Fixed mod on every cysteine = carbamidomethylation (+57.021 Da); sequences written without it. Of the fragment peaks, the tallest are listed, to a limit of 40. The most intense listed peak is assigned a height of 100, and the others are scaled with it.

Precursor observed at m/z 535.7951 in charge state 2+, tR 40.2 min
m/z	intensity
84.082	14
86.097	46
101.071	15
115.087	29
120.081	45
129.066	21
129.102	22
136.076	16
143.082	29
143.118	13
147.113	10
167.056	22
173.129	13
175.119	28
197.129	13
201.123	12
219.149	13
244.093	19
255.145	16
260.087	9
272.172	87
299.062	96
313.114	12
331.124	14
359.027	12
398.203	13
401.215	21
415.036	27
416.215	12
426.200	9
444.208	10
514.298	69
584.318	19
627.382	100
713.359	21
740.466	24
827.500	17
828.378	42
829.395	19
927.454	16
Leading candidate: AGDSLLIEPR - 99%
Molecular formula: C46H79N13O16; Theoretical neutral mass: 1069.5768 Da; Precursor error: -1.1 ppm; Intensity explained: 53%; Organism: Frankia alni; Neutral mass: 1069.576 Da
Fragment annotation:
* 627.382 = y5
* 272.172 = y2
* 514.298 = y4
* 86.097 = L/I immonium
* 175.119 = y1
* 740.466 = y6
* 129.066 = b2
* 401.215 = y3
* 244.093 = b3
* 827.500 = y7
* 255.145 = y2-NH3
* 101.071 = a2
* 331.124 = b4
* 173.129 = int(SL-CO)
* 313.114 = b4-H2O
* 201.123 = int(SL)
* 416.215 = a5
* 444.208 = b5
* 426.200 = b5-H2O
* 260.087 = int(GDS)

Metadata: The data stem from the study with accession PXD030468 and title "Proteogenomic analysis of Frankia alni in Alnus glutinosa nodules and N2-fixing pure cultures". Organism(s): Frankia alni. Experimental condition: strain: ACN14a. Enzyme used for proteolysis: trypsin. Run on Q Exactive HF.